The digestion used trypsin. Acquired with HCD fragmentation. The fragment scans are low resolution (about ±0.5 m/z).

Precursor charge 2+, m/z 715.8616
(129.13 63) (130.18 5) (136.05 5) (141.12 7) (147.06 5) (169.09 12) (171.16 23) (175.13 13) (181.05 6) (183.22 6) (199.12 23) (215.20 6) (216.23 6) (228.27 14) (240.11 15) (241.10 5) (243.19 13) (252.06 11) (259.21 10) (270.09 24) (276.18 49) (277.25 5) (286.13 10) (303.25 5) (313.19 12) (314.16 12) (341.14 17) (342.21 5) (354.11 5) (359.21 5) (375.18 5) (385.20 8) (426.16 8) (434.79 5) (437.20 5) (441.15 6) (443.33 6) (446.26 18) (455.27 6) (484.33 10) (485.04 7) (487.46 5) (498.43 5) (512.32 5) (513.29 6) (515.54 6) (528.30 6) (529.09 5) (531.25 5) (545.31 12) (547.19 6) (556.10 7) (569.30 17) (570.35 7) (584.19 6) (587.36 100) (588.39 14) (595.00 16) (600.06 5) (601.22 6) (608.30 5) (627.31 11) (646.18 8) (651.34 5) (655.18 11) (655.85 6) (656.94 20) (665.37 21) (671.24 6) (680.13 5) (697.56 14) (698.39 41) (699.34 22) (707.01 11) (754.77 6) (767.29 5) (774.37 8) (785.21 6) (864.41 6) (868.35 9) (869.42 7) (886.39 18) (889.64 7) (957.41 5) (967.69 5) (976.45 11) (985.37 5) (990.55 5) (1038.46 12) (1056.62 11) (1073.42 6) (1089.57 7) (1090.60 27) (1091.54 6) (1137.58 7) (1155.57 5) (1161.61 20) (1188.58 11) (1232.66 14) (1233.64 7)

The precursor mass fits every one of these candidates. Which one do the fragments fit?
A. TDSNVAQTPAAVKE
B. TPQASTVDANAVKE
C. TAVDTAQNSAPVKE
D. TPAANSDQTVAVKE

Answer: D
Matched b and y ion counts: 9 for A, 10 for B, 6 for C and 22 for D.

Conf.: firm
Labelled peaks: a2 171.16, b2-H2O 181.05, b2 199.12, b3-H2O 252.06, y2-NH3 259.21, b3 270.09, y2 276.18, a4 313.19, b4 341.14, y3 375.18, b5-H2O 437.20, y4 446.26, b5 455.27, y5-NH3 528.30, y5 545.31, y13++ 665.37, prec-H2O++ 707.01, b8-H2O 767.29, y7 774.37, b9-H2O 868.35, b9 886.39, y9 976.45, b10 985.37, b11-H2O 1038.46, b11 1056.62, y10 1090.60, y10 isotope 1091.54, b12-H2O 1137.58, b12 1155.57, y11 1161.61, y12 1232.66, y12 isotope 1233.64